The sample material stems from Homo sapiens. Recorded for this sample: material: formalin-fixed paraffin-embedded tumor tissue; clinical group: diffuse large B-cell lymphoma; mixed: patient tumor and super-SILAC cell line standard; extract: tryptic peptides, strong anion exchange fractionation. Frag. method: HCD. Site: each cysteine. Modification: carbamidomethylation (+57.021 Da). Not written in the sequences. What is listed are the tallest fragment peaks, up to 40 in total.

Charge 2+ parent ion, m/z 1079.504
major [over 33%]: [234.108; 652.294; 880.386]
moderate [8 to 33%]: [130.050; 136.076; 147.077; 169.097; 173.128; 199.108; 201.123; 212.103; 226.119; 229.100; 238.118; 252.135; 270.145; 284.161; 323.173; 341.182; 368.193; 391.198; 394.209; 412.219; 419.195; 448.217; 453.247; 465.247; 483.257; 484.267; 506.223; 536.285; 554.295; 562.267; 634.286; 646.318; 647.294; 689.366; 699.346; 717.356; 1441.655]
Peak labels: 130.050 y1-NH3, 136.076 imm. Y, 147.077 y1, 169.097 int. PA, 199.108 int. PT, 229.100 int. PM, 234.108 y2, 252.135 int. PAT-H2O, 270.145 int. PAT, 341.182 int. PATA, 412.219 int. PATAA, 419.195 int. PTGY, 483.257 int. PATAAA, 506.223 int. PTGYS, 562.267 int. PMIGY, 634.286 y6-H2O, 646.318 b7, 652.294 y6, 689.366 a8, 699.346 b8-H2O, 717.356 b8, 880.386 y8, 1441.655 y13
Best candidate: AYPATAAAPMIGYPMPTGYSQ (highly likely)
Elemental formula: C98H144N22O29S2; Calculated mass: 2156.9911 Da; Intensity explained: 70%; Species: Homo sapiens; Order taken from the database: A1-A7, P9-Y13, P14-M15, P16-Y19